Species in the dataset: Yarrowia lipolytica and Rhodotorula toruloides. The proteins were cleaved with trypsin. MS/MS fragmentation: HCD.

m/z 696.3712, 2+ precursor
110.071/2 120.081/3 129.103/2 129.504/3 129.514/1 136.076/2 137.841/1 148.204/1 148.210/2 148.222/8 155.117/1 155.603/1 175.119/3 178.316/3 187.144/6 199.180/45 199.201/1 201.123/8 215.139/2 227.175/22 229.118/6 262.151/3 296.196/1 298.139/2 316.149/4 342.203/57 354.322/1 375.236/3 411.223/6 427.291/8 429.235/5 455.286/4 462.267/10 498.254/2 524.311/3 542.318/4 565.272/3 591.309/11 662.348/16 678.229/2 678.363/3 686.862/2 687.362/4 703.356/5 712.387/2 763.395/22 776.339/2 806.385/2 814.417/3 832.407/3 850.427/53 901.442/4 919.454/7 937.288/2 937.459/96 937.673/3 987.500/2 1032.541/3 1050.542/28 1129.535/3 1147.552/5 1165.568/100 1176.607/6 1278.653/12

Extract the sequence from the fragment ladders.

Charge 2+ and m/z 696.3712 put the neutral mass of the precursor at 1390.728 Da.

Reading from the C-terminal end, the y series starts at water plus a proton (19.018):
y1 175.119: +156.101 = R
y2 262.151: +87.032 = S
y3 375.236: +113.085 = L/I
y4 462.267: +87.031 = S
y5 591.309: +129.042 = E
y6 662.348: +71.039 = A
y7 763.395: +101.047 = T
y8 850.427: +87.032 = S
y9 937.459: +87.032 = S
y10 1050.542: +113.083 = L/I
y11 1165.568: +115.026 = D
y12 1278.653: +113.085 = L/I
Gap between the last y ion and the whole peptide (MH+): 113.08 = L/I

b series, N-terminal residue first, counted from a proton (1.007):
b2 227.175: +226.168 = perhaps L/I + L/I
b3 342.203: +115.028 = D
b4 455.286: +113.083 = L/I
b5 542.318: +87.032 = S

The peptide matched here is ILDLSSTAESLSR; its mass is calculated as 1390.730 Da. Caveat: nothing in these steps tells L from I.

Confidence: 99%
Peaks accounted for: y1 (175.119), y2 (262.151), y3 (375.236), y4 (462.267), y5 (591.309), y6 (662.348), y7 (763.395), y8 (850.427), y9 (937.459), y10 (1050.542), y11 (1165.568), y12 (1278.653), b2 (227.175), b3 (342.203), b4 (455.286), b5 (542.318), y9-H2O (919.454), y10-H2O (1032.541), y11-H2O (1147.552), b5-H2O (524.311), b7-H2O (712.387), a2 (199.180), a4 (427.291), precursor-H2O 2+ (687.362), int(LS) (201.123), int(LD) (229.118), int(DLS-H2O) (298.139), int(DLS) (316.149), int(LDLS) (429.235)